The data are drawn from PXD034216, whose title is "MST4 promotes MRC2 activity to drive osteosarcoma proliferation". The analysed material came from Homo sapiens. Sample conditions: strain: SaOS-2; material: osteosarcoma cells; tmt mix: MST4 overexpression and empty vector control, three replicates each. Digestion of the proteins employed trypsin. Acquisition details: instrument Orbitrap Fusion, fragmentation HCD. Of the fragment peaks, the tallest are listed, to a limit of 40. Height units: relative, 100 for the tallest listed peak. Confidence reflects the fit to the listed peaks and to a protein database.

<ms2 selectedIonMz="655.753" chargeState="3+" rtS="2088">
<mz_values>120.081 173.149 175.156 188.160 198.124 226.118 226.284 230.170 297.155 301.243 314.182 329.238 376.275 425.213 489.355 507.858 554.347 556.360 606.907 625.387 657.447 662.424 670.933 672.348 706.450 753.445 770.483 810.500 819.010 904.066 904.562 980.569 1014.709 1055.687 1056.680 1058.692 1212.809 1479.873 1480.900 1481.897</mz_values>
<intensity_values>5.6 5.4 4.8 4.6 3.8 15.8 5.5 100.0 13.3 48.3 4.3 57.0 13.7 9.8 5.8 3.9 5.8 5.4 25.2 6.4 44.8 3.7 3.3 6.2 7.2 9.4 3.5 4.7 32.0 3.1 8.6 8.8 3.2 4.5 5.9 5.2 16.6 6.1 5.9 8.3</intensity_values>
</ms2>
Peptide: [TMT6plex]-VPQAQPTK[TMT6plex]PALK[TMT6plex] (99%)
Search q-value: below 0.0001
Organism: Homo sapiens
Precursor neutral mass: 1964.237 Da
Residues the ladder does not order: P6-T7, P9-A10
Annotated peaks: 198.124 is internal PQ-CO; 226.118 is internal PQ; 230.170 is intact tag; 297.155 is internal PQA; 301.243 is a1; 329.238 is b1; 376.275 is y1; 425.213 is internal PQAQ; 489.355 is y2; 507.858 is y5(2+); 554.347 is b3; 556.360 is internal PTK[TMT6plex]; 606.907 is y7(2+); 625.387 is b4; 657.447 is y4; 662.424 is y8-NH3(2+); 670.933 is y8(2+); 706.450 is y9(2+); 753.445 is b5; 770.483 is y10(2+); 810.500 is y11-NH3(2+); 819.010 is y11(2+); 1014.709 is y5; 1212.809 is y7